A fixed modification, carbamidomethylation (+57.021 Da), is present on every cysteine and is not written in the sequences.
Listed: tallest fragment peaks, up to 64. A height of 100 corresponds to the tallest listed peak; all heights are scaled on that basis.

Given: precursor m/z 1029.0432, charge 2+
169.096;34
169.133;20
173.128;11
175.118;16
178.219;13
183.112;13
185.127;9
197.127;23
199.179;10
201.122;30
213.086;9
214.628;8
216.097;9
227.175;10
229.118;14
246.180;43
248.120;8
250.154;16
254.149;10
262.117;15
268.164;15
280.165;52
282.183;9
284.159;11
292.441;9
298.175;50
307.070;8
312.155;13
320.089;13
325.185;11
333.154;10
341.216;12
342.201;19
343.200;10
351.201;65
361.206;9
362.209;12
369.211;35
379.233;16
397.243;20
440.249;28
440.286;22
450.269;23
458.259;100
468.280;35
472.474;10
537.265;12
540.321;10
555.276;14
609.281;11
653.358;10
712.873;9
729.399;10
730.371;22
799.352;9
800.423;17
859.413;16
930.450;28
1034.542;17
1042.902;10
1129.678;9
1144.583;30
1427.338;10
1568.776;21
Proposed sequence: APVTVANFITLAEGTNPN[Deamidated]VK
Confidence: very strong
Modifications: deamidation on N18 | Mass error: -5.9 ppm | Intensity explained: 72% | Bond coverage: 13 of 19 | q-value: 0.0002 | Species: Flavobacterium johnsoniae | Measured neutral mass: 2056.072 Da
Peaks accounted for:
169.096;34 (b2)
169.133;20 (internal PV-CO)
173.128;11 (internal VT-CO)
175.118;16 (n/a)
178.219;13 (n/a)
183.112;13 (internal VT-H2O)
185.127;9 (internal LA)
197.127;23 (internal PV)
199.179;10 (n/a)
201.122;30 (internal VT)
213.086;9 (internal PN[Deamidated])
214.628;8 (n/a)
216.097;9 (internal TN)
227.175;10 (n/a)
229.118;14 (n/a)
246.180;43 (y2)
248.120;8 (n/a)
250.154;16 (b3-H2O)
254.149;10 (n/a)
262.117;15 (internal NF)
268.164;15 (b3)
280.165;52 (internal PVT-H2O)
282.183;9 (n/a)
284.159;11 (n/a)
292.441;9 (n/a)
298.175;50 (internal PVT)
307.070;8 (n/a)
312.155;13 (internal PN[Deamidated]V)
320.089;13 (n/a)
325.185;11 (n/a)
333.154;10 (internal ANF)
341.216;12 (a4)
342.201;19 (n/a)
343.200;10 (n/a)
351.201;65 (b4-H2O)
361.206;9 (y3)
362.209;12 (internal FIT)
369.211;35 (b4)
379.233;16 (n/a)
397.243;20 (internal PVTV)
440.249;28 (y4-H2O)
440.286;22 (a5)
450.269;23 (b5-H2O)
458.259;100 (y4)
468.280;35 (b5)
472.474;10 (n/a)
537.265;12 (n/a)
540.321;10 (n/a)
555.276;14 (y5-NH3)
609.281;11 (n/a)
653.358;10 (b7)
712.873;9 (n/a)
729.399;10 (n/a)
730.371;22 (y7)
799.352;9 (n/a)
800.423;17 (b8)
859.413;16 (y8)
930.450;28 (y9)
1034.542;17 (n/a)
1042.902;10 (n/a)
1129.678;9 (n/a)
1144.583;30 (y11)
1427.338;10 (n/a)
1568.776;21 (n/a)

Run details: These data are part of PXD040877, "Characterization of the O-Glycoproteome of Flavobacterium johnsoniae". The sample was sourced from Flavobacterium johnsoniae UW101. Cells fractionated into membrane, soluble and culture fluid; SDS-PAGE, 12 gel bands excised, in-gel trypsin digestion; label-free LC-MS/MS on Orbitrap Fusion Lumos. Sample conditions: strain: UW101; material: soluble fraction; extract: SDS-PAGE gel bands, trypsin digest. Proteins were subjected to digestion with trypsin. What were the spectra measured on? Orbitrap Fusion Lumos.